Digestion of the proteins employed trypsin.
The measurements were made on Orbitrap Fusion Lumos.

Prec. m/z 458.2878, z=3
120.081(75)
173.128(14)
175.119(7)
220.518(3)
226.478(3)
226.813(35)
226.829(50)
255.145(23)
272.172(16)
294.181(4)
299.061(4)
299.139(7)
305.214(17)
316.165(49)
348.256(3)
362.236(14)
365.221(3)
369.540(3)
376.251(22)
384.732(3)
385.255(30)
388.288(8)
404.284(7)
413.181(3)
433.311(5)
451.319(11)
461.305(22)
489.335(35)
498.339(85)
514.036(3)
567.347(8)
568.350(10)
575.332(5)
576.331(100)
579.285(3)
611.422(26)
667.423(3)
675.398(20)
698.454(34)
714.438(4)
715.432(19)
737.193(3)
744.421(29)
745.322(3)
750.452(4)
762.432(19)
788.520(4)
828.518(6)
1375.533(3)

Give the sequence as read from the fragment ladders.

Converting the precursor at m/z 458.2878 (3+) to neutral mass gives 1371.842 Da.

The y ladder begins at 19.018 (water plus a proton) and is read from the C-terminus:
y1 175.119: +156.101 = R
y2 272.172: +97.053 = P
y3 385.255: +113.083 = L/I
y4 498.339: +113.084 = L/I
y5 611.422: +113.083 = L/I
y6 698.454: +87.032 = S
Subtracting the last y ion from MH+: 674.39 = a gap (residues unknown)

Stepping through the b ions from the N-terminus, beginning from a proton (1.007):
b1 362.236: +361.229 = G with the terminal +304.21
b2 461.305: +99.069 = V
b3 576.331: +115.026 = D
b4 675.398: +99.067 = V
b5 762.432: +87.034 = S

Calculated mass 1371.841 Da; matched peptide (tmtpro)-GVDVSIILPR. Telling L from I takes more than these masses.

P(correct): 99%
Annotated peaks:
- y1, 175.12
- y2-NH3, 255.15
- y2, 272.17
- intact tag, 305.21
- b1, 362.24
- y3, 385.26
- a2, 433.31
- b2, 461.31
- y4, 498.34
- b3, 576.33
- y5, 611.42
- b4, 675.40
- y6, 698.45
- b5-H2O, 744.42
- b5, 762.43